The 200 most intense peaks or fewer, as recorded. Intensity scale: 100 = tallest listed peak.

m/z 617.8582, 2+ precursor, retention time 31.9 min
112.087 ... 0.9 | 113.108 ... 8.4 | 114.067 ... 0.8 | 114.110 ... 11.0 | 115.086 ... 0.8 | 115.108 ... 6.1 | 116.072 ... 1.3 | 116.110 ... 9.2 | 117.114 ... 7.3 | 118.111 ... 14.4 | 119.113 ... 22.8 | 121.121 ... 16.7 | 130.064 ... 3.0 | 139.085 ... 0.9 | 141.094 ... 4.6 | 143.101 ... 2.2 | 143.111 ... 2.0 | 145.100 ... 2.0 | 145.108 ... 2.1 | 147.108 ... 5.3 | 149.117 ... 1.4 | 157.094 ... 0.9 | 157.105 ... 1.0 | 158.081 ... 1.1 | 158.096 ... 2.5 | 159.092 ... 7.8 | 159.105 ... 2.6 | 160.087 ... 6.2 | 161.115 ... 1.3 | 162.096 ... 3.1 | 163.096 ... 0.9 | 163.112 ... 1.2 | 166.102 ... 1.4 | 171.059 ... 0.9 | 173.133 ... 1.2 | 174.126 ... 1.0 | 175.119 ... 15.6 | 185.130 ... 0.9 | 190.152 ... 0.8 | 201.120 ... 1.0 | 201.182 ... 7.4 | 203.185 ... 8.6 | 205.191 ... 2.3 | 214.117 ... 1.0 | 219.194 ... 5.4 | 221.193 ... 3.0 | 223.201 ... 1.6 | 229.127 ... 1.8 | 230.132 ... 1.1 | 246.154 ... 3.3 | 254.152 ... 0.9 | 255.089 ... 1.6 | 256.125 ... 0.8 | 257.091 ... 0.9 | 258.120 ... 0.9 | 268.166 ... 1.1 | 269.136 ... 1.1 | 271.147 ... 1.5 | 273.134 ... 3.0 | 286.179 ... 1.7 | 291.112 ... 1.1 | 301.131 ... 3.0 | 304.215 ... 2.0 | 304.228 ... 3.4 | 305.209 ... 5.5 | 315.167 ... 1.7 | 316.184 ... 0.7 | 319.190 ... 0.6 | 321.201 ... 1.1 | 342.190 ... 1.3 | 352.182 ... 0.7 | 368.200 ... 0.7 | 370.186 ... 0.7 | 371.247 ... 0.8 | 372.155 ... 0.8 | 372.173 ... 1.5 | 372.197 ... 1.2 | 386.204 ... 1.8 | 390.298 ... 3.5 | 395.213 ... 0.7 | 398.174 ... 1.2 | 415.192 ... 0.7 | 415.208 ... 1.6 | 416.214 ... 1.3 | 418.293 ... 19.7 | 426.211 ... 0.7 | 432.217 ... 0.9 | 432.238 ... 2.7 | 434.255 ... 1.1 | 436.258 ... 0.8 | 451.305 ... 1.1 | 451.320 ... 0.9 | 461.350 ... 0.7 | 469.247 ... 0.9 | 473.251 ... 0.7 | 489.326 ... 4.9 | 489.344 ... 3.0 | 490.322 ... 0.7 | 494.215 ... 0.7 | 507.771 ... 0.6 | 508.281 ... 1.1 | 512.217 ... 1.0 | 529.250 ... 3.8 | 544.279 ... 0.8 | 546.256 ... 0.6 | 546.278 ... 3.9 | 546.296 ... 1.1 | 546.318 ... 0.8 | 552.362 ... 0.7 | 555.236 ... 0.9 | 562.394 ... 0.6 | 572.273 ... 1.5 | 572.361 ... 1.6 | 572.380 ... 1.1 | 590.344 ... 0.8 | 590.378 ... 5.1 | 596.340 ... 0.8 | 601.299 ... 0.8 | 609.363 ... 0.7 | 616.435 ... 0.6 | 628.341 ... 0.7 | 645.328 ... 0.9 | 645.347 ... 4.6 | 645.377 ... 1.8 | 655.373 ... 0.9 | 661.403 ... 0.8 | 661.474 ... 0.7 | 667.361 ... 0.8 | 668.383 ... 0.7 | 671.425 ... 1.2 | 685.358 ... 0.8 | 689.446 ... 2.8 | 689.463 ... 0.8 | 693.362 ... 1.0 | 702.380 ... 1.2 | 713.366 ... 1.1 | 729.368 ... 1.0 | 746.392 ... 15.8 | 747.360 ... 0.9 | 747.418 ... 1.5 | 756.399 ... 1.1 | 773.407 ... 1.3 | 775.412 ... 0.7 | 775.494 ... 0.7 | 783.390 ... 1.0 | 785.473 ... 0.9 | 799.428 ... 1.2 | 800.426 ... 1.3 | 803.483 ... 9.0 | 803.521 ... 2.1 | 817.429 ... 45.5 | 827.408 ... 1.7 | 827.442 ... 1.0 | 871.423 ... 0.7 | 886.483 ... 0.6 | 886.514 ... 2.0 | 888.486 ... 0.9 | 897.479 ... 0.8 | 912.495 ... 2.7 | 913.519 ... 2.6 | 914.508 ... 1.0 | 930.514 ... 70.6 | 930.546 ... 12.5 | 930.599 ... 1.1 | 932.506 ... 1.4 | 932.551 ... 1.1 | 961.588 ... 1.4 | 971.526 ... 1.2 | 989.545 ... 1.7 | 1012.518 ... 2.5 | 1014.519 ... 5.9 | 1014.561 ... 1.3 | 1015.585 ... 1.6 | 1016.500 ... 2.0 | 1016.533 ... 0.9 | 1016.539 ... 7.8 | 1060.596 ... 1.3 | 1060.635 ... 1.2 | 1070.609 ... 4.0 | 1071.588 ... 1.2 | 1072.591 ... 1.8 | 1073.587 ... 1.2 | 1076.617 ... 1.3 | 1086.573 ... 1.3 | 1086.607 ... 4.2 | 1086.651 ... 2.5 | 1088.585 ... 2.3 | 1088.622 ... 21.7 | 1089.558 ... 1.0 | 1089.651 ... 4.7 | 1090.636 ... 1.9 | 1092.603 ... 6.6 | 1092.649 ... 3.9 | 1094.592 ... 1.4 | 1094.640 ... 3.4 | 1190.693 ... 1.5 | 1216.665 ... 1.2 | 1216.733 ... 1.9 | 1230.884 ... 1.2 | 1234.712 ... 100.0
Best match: [iTRAQ8plex]-LATVNWAR, 0.99
Modified residues: an iTRAQ 8-plex tag on the N-terminus
Precursor error: -9.6 ppm
Intensity explained: 50%
Bond coverage: 7 of 7
From protein: Zinc finger protein-like 1 (Zfpl1, Q9DB43)
Taxon: Mus musculus
Precursor neutral mass: 1233.702 Da
Order not shown by the fragments: none
Annotation:
- 1234.712: precursor
- 817.429: y7
- 119.113: tag reporter
- 418.293: b1
- 121.121: tag reporter
- 746.392: y6
- 175.119: y1
- 118.111: tag reporter
- 114.110: tag reporter
- 116.110: tag reporter
- 803.483: b5
- 113.108: tag reporter
- 159.092: imm W
- 117.114: tag reporter
- 115.108: tag reporter
- 305.209: tag ion
- 590.378: b3
- 489.326: b2
- 645.347: y5
- 546.278: y4
- 529.250: y4-NH3
- 390.298: a1
- 246.154: y2
- 689.446: b4
- 432.238: y3
- 229.127: y2-NH3
- 386.204: internal ATVN
- 315.167: internal TVN
- 415.208: y3-NH3
- 572.361: b3-H2O
- 1060.596: b7
- 671.425: b4-H2O
- 799.428: y7-H2O
- 729.368: y6-NH3
- 112.087: imm R-NH3
- 785.473: b5-H2O
- 775.494: a5
- 562.394: a3

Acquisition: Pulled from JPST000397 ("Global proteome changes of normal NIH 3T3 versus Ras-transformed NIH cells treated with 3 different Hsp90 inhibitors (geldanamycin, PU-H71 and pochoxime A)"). The sample is from Mus musculus. Enzyme used for proteolysis: trypsin. Acquisition was done on TripleTOF 5600.